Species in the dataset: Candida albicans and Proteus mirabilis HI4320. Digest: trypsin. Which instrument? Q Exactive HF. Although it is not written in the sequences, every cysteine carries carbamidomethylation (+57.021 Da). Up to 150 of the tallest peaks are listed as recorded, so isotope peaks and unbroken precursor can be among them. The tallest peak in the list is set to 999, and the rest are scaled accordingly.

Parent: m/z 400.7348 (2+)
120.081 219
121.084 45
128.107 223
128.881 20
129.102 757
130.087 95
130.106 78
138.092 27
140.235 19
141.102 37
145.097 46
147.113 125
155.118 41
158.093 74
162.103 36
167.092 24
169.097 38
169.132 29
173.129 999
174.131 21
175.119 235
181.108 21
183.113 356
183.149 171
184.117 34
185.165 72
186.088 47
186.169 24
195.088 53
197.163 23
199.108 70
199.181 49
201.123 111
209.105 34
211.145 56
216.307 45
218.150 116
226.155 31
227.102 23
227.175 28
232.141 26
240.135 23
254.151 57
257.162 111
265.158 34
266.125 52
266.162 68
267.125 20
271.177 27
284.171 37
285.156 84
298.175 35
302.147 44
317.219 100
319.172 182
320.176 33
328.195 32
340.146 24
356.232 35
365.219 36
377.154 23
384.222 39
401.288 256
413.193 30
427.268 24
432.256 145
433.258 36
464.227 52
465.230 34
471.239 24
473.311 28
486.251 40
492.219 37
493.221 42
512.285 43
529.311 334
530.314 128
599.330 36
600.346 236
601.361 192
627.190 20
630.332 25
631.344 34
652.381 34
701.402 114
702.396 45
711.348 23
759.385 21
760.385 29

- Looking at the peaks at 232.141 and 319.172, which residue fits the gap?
  A difference of 87.031 is observed; it matches serine (S), residue mass 87.032.

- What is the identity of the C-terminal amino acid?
  Arginine (R).

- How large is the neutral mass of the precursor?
  Computed: 799.455 Da. Method: (m/z − 1.00728) × 2.

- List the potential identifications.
  VTAPISGR 0.99

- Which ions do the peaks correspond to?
  internal AP-CO at 141.102 | y1-NH3 at 158.093 | internal AP at 169.097 | a2 at 173.129 | a2 M+1 at 174.131 | y1 at 175.119 | b2-H2O at 183.113 | internal PI-CO at 183.149 | b2-H2O M+1 at 184.117 | b2 at 201.123 | internal PI at 211.145 | y2 at 232.141 | b3-H2O at 254.151 | y5++ at 265.158 | internal PIS at 298.175 | y3-NH3 at 302.147 | y3 at 319.172 | y3 M+1 at 320.176 | y4 at 432.256 | y4 M+1 at 433.258 | y5-NH3 at 512.285 | y5 at 529.311 | y5 M+1 at 530.314 | y6 at 600.346

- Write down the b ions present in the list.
  b2.

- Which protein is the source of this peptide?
  Multidrug efflux protein (acrA, B4EU70, Proteus mirabilis), residues 176 to 183.